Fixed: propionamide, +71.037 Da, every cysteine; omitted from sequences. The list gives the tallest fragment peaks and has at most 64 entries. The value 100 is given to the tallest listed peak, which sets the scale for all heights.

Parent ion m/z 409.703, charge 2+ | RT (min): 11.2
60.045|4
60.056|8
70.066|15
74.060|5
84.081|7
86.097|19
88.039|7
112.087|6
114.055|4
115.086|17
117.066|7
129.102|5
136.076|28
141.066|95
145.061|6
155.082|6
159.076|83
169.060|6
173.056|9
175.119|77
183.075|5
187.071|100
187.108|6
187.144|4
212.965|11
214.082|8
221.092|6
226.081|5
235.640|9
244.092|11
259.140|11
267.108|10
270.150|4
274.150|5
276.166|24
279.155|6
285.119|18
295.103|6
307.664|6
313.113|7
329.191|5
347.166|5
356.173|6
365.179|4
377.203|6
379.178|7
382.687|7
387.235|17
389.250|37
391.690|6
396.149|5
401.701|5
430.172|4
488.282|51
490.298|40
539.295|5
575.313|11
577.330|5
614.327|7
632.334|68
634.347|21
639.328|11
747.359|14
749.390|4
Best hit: ADGSP[Oxidation]VTR (fair)
Precursor neutral mass: 817.391 Da
Assignments: b(2) 187.071, a(2) 159.076, y(1) 175.119, y(6) 632.334, y(4) 488.282, y(2) 276.166, imm. P 70.066, y(7) 747.359, b(3) 244.092, y(2)-NH3 259.140, y(5) 575.313, internal DG 173.056, y(4)-H2O++ 235.640, y(6)-H2O 614.327, b(4)-H2O 313.113, imm. D 88.039, internal GS-CO 117.066, y(6)-H2O++ 307.664, imm. R-NH3 112.087, internal GS 145.061, b(2)-H2O 169.060, y(5)-H2O++ 279.155, imm. T 74.060, b(3)-H2O 226.081, y(7)-H2O++ 365.179, imm. S 60.045

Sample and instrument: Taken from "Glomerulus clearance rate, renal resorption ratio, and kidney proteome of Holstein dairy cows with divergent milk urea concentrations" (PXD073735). Source organism: Bos taurus. Sample conditions: strain: German Holstein; material: kidney cortex and medulla; medium: total mixed ration, 15% crude protein. Peptides were produced with trypsin as the protease. Mass spectrometer: Q Exactive HF.